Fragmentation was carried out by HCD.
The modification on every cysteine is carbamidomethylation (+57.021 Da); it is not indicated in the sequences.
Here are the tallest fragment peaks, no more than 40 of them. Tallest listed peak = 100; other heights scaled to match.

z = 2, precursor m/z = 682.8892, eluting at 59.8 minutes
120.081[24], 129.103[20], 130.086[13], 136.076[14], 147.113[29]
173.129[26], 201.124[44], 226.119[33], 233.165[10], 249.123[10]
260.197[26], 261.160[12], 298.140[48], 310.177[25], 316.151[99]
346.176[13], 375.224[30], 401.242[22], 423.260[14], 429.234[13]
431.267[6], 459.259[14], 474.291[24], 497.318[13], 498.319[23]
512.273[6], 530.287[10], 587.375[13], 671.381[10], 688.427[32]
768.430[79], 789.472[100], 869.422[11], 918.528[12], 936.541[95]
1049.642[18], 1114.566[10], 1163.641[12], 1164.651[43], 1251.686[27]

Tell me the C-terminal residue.
Residue: lysine (K).

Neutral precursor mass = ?
1363.764 Da; that is (m/z − 1.00728) times 2.

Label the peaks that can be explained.
147.113: y1 +K | 260.197: y2 +L | 375.224: y3 +D | 474.291: y4 +V | 587.375: y5 +L | 688.427: y6 +T | 789.472: y7 +T | 936.541: y8 +F | 1164.651: y10 +DL | 1251.686: y11 +S | 201.124: b2 +LS | 316.151: b3 +D | 429.234: b4 +L | 129.103: y1-H2O | 130.086: y1-NH3 | 918.528: y8-H2O | 298.140: b3-H2O | 173.129: a2 | 401.242: a4 | 233.165: int LF-CO | 249.123: int FT | 261.160: int LF | 120.081: immonium F

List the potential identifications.
LSDLFTTLVDLK - 99%

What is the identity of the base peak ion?
The ion y7 gives the peak at m/z 789.472; it corresponds to the last 7 residues (TTLVDLK), charge 1+.

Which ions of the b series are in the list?
b2, b3 and b4.